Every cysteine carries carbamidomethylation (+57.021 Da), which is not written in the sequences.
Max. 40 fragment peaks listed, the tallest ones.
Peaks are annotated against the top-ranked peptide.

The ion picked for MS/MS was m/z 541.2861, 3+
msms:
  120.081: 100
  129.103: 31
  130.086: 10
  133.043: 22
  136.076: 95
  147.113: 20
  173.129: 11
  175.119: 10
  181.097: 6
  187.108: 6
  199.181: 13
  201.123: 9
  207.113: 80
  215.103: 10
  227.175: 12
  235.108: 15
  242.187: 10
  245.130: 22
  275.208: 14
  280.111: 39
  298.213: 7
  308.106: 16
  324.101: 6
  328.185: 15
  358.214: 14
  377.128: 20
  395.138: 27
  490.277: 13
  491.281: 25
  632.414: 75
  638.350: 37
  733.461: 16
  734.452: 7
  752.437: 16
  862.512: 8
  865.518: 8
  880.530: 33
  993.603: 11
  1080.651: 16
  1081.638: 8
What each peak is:
147.113 → y_1+ +K
275.208 → y_2+ +K
632.414 → y_5+ +PFL
733.461 → y_6+ +T
880.530 → y_7+ +F
1080.651 → y_9+ +SI
235.108 → b_2+ +AY
395.138 → b_3+ +C
129.103 → y_1-H2O+
130.086 → y_1-NH3+
862.512 → y_7-H2O+
377.128 → b_3-H2O+
207.113 → a_2+
173.129 → SI-CO internal
201.123 → SI internal
242.187 → LK internal
245.130 → PF internal
280.111 → CF-CO internal
308.106 → CF internal
324.101 → YC internal
358.214 → PFL internal
120.081 → immonium F
133.043 → immonium C(cam)
136.076 → immonium Y
Leading candidate: AYCFSIFTPFLKK (prob. 99%)
Elemental formula: C80H116N16O18S | Mass error: -0.6 ppm | Source protein: Nodulin-like domain-containing protein (Tb03.26J7.120, Q580N5) | Taxon: Trypanosoma brucei | Observed mass: 1620.836 Da

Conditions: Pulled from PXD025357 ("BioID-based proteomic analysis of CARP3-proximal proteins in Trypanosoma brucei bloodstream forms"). Taxon: Trypanosoma brucei. Sample details: material: cells; time: bloodstream form. Proteolysis was carried out with trypsin. Instrument = Q Exactive. Fragment peaks have been charge-reduced to 1+ wherever their charge could be determined.